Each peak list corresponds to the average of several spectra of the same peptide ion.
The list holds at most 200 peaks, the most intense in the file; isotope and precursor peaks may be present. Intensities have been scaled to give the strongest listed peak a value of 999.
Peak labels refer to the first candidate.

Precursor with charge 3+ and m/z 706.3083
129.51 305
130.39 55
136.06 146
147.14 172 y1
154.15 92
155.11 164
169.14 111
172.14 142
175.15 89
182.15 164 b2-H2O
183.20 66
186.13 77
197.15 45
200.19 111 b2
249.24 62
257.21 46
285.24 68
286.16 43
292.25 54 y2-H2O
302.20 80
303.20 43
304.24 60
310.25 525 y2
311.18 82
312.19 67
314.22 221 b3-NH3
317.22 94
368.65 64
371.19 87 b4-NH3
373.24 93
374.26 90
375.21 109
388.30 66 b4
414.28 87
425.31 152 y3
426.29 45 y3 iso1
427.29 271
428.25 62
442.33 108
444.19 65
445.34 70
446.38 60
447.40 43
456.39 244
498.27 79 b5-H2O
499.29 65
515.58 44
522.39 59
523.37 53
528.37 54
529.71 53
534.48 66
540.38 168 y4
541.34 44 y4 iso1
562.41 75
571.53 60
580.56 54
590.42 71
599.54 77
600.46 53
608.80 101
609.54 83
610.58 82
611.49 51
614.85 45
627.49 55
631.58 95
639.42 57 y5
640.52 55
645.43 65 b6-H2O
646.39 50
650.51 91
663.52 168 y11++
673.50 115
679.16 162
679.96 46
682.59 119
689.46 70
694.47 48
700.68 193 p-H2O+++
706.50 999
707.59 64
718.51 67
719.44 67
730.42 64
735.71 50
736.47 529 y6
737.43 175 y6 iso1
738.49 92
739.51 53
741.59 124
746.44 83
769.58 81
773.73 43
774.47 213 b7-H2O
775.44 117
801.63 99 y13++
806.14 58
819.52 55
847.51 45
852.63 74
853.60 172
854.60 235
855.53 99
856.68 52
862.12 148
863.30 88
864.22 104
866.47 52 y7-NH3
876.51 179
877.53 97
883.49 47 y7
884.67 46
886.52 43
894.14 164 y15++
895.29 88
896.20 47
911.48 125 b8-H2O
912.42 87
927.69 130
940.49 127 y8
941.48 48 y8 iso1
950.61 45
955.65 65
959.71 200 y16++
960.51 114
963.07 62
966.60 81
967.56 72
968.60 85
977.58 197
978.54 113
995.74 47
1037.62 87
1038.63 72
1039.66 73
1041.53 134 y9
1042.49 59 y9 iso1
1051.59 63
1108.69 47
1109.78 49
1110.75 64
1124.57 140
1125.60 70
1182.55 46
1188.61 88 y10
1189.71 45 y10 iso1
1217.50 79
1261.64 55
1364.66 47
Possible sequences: {"QAMGQFEHFTGM[Oxidation]PVDDYK": "99%"}
Calculated mass: 2115.9030 Da
Matched intensity: 29%
Bond coverage: 15 of 17
Stretches of unproven order: Q1-A2, F6-E7

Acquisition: The specimen is from Zea mays. The fragments were produced by HCD. Fragment masses are of low resolution, good to about 0.5 m/z.